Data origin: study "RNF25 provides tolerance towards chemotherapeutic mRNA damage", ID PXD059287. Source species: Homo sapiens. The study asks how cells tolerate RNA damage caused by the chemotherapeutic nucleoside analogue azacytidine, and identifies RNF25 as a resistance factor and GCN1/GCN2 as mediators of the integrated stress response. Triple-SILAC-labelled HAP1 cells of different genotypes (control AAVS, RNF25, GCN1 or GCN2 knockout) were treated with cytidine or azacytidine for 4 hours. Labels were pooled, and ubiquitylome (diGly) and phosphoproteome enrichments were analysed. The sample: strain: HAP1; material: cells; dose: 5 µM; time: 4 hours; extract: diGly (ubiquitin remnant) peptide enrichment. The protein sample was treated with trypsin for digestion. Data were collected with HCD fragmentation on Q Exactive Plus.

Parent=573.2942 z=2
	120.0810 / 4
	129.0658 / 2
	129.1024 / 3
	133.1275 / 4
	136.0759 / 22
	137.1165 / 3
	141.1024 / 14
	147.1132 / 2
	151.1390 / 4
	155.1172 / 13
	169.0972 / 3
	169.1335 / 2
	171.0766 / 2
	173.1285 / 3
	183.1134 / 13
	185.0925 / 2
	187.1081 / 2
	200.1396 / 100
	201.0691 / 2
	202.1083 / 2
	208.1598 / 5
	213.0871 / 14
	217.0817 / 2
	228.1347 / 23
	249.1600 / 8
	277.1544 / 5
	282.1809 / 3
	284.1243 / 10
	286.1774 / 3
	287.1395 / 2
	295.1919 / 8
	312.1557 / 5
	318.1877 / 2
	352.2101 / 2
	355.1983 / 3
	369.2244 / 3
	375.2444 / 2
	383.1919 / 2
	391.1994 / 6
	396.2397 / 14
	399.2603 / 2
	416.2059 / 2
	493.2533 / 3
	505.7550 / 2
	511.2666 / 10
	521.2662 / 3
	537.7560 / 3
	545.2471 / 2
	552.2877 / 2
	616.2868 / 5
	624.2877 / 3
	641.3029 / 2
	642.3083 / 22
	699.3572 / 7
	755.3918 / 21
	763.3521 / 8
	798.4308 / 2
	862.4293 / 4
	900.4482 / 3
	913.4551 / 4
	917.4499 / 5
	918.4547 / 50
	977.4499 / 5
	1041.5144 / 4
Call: NIYLMDTSGK(+4) [near certain, 99%]
Modifications: a SILAC label on K10 | Theoretical neutral mass: 1144.5736 Da | Precursor mass error: +0.2 ppm | Intensity explained: 63% | Protein's organism: Homo sapiens | Observed mass: 1144.574 Da
Marked peaks:
m/z 151.14: y1
m/z 208.16: y2
m/z 295.19: y3
m/z 396.24: y4
m/z 511.27: y5
m/z 642.31: y6
m/z 755.39: y7
m/z 918.45: y8
m/z 228.13: b2
m/z 391.20: b3
m/z 133.13: y1-H2O
m/z 493.25: y5-H2O
m/z 900.45: y8-H2O
m/z 977.45: b9-H2O
m/z 200.14: a2
m/z 217.08: internal-DT
m/z 249.16: internal-IY-CO
m/z 277.15: internal-IY
m/z 136.08: Imm-Y